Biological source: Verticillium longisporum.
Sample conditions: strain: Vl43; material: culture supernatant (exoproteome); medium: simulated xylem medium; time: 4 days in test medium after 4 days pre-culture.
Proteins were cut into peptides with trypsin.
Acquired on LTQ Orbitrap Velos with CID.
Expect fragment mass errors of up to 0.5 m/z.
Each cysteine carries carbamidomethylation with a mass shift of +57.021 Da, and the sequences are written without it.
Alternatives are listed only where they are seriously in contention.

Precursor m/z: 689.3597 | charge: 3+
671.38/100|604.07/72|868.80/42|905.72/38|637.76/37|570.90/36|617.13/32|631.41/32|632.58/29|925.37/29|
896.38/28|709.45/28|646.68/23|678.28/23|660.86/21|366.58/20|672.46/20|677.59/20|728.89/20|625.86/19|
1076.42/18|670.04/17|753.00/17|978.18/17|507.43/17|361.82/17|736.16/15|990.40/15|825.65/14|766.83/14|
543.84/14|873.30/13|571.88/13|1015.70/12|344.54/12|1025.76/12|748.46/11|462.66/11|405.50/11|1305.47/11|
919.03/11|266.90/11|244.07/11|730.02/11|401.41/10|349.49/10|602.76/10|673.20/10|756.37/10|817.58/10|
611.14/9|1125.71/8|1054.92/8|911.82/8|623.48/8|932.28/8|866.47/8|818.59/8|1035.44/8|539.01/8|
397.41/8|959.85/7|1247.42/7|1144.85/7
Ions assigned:
mz,ion
244.07,y2
539.01,y9²⁺
602.76,y10²⁺
604.07,y5
617.13,y17³⁺
631.41,y11²⁺
709.45,y13²⁺
748.46,b7
753.00,y14²⁺
817.58,y15²⁺
866.47,y7
911.82,b17²⁺
959.85,y18²⁺
990.40,b10
1076.42,y9
Rank 1: FAITESVGGKPLFDLSCPK
Certainty: firm
Share of listed intensity explained: 25%
Backbone bonds with an ion: 12 of 18
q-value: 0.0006
Order taken from the database: I3-T4, P11-L12, F13-D14, L15-C17, P18-K19